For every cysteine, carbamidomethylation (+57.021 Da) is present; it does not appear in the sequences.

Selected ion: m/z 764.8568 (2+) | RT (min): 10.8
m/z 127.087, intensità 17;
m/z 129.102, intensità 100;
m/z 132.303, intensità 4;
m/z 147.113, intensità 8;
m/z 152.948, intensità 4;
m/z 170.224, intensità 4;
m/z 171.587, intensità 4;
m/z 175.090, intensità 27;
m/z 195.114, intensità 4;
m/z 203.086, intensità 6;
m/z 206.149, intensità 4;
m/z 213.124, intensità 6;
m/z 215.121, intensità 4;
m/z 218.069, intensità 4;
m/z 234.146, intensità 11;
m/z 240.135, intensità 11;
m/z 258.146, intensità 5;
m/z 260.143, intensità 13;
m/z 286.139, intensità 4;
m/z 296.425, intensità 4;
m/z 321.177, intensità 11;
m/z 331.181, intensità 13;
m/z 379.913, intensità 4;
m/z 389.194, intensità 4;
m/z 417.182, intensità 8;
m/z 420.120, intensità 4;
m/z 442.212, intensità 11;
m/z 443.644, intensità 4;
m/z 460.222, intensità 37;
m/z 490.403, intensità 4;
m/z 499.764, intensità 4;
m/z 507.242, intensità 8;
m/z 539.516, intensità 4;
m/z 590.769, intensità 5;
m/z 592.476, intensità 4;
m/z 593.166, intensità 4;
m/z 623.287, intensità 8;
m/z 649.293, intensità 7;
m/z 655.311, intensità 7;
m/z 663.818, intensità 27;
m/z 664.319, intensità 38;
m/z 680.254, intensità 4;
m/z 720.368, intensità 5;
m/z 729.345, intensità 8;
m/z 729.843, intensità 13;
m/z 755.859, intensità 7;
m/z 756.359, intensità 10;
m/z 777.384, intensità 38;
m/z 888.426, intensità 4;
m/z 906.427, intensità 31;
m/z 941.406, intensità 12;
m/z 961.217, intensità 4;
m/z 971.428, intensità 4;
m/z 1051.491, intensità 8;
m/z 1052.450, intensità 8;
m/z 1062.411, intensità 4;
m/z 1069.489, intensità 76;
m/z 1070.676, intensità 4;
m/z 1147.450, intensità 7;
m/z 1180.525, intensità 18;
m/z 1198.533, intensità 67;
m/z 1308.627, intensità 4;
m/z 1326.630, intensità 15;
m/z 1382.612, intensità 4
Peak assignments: 147.113 is y1, 234.146 is y2, 321.177 is y3, 507.242 is y5, 720.368 is y7, 777.384 is y8, 389.194 is y8(2+), 906.427 is y9, 1069.489 is y10, 1198.533 is y11, 1326.630 is y12, 663.818 is y12(2+), 729.345 is y13(2+), 203.086 is b2, 331.181 is b3, 460.222 is b4, 623.287 is b5, 1382.612 is b13, 129.102 is y1-H2O, 888.426 is y9-H2O, 1051.491 is y10-H2O, 1180.525 is y11-H2O, 590.769 is y11-H2O(2+), 1308.627 is y12-H2O, 655.311 is y12-NH3(2+), 442.212 is b4-H2O, 175.090 is a2, 755.859 is parent-H2O(2+), 240.135 is KE-H2O internal, 258.146 is KE internal, 260.143 is MK internal, 664.319 is y12(2+) isotope, 729.843 is y13(2+) isotope, 756.359 is parent-H2O(2+) isotope
Top hit: AMKEYEGGRGESSK, 99%
Elemental formula: C62H101N19O24S
Explained intensity: 81%
Cleavages seen: 11 of 13
Protein: FACT complex subunit SSRP1 (SSRP1, Q08945)
Location: 610-623
Organism: Homo sapiens
Precursor neutral mass: 1527.699 Da
Residues whose order the peaks leave open: G8-R9, G10-E11

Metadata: Sample organism: Homo sapiens. Sample details: clinical group: histologically normal; time: fetal; material: ovary; extract: basic reversed-phase peptide fractionation; method: basic reversed-phase fractionation, LTQ Orbitrap Elite; fraction: 07. enzyme=trypsin. The data were collected using HCD fragmentation.